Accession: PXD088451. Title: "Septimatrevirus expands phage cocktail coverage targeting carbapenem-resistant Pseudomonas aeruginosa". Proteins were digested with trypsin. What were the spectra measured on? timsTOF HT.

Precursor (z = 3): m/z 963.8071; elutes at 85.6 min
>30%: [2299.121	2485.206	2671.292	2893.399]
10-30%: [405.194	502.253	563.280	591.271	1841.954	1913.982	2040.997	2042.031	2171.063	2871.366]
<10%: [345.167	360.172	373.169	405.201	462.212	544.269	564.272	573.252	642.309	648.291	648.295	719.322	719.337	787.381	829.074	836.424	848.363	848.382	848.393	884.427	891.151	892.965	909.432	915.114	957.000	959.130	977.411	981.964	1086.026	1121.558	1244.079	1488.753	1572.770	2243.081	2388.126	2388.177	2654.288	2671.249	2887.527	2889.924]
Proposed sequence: FAWWGAEEAGLVGSTHYVQNLAPEEK
Estimated probability: 0.99
Alternatives: n/a
Formula: C133H189N33O40
Calculated mass: 2888.3770 Da
Cleavages seen: 13 of 25
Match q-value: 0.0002
Neutral mass: 2888.399 Da
Peak assignments: 2299.121 y22, 2671.292 y24, 2485.206 b23, 591.271 b4, 405.194 b3, 2171.063 y20, 1841.954 y17, 502.253 y4, 2042.031 y19, 563.280 a4, 1121.558 y21^2, 1572.770 y14, 1086.026 y20^2, 719.337 b6, 836.424 y15^2, 648.295 b5, 2388.126 b22, 848.363 b7, 2654.288 y24-NH3, 829.074 y23^3, 892.965 y16^2, 405.201 y3, 373.169 internal-WW, 957.000 y18^2, 977.411 b8, 573.252 b4-H2O